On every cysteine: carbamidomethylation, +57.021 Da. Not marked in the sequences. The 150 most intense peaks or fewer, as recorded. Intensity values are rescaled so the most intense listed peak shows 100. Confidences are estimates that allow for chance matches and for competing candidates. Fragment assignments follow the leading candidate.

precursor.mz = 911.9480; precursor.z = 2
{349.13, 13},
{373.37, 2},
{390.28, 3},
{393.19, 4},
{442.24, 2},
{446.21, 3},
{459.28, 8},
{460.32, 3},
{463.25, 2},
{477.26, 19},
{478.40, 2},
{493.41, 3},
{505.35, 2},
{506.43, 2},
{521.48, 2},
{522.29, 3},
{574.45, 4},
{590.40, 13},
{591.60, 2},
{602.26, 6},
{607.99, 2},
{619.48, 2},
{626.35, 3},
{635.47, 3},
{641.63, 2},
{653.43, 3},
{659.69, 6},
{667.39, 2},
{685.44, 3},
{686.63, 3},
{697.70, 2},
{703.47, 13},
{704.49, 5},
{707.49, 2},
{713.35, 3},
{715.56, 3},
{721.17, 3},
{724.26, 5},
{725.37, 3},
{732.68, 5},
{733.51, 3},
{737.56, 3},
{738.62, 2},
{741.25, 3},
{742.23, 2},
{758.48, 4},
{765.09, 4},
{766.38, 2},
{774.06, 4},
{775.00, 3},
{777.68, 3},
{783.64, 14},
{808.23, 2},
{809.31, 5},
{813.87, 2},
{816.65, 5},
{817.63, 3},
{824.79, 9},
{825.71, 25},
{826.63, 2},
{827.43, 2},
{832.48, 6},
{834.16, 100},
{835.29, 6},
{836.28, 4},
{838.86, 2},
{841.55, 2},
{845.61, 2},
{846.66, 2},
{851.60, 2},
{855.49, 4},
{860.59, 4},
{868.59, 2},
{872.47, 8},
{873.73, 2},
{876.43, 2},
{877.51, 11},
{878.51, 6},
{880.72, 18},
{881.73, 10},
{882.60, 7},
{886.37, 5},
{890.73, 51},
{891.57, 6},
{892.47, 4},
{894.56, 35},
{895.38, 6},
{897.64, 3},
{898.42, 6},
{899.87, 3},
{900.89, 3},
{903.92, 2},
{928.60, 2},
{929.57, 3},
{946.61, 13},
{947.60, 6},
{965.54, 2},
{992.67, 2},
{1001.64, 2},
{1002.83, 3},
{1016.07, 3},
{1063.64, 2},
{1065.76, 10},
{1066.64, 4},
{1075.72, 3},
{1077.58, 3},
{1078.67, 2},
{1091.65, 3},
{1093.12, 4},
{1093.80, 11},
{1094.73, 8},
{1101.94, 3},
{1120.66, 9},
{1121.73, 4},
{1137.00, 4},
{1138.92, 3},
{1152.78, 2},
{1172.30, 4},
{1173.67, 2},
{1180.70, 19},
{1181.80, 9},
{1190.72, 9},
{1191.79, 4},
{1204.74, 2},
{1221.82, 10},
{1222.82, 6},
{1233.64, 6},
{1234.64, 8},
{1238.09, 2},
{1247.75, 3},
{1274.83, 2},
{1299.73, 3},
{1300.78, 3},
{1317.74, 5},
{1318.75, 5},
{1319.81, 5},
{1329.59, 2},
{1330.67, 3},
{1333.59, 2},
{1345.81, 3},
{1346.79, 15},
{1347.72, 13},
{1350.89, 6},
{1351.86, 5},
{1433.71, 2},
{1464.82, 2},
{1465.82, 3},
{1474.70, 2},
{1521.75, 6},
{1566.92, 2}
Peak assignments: 349.13: y3 +SDK, 477.26: y4 +Q, 590.40: y5 +I, 703.47: y6 +L, 832.48: y7 +E, 946.61: y8 +N, 1093.80: y9 +F, 1221.82: y10 +Q, 1464.82: y12 +NE, 783.64: y13 2+ +T, 834.16: y14 2+ +T, 877.51: b7, 1120.66: b9 +NE, 1233.64: b10 +L, 1346.79: b11 +I, 459.28: y4-H2O, 928.60: y8-H2O, 929.57: y8-NH3, 1075.72: y9-H2O, 713.35: b6-NH3, 574.45: a5, 478.40: y4 isotope, 591.60: y5 isotope, 704.49: y6 isotope, 878.51: b7 isotope, 947.60: y8 isotope, 1094.73: y9 isotope, 1121.73: b9 isotope, 1222.82: y10 isotope, 1347.72: b11 isotope
Proposed sequence: (carb)-ITTNEQFNELIQSDK - 85%
Modifications: carbamylation on the N-terminus
Calculated monoisotopic mass: 1821.8745 Da
Mass error: +3.8 ppm
Bonds covered: 11 of 14
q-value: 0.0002
Source protein: Thioredoxin-like protein YdbP (ydbP, P96611)
Residues: 4-18
Organism: Bacillus subtilis

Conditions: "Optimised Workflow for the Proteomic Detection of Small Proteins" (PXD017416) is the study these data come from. Material from Bacillus subtilis subsp. subtilis str. 168 was analysed. Recorded for this sample: strain: 168 trp+; material: cells; extract: Lys-C digest; method: LTQ Orbitrap Elite, CID. Fragmentation | CID. MS2 resolution: low (0.5 m/z tolerance).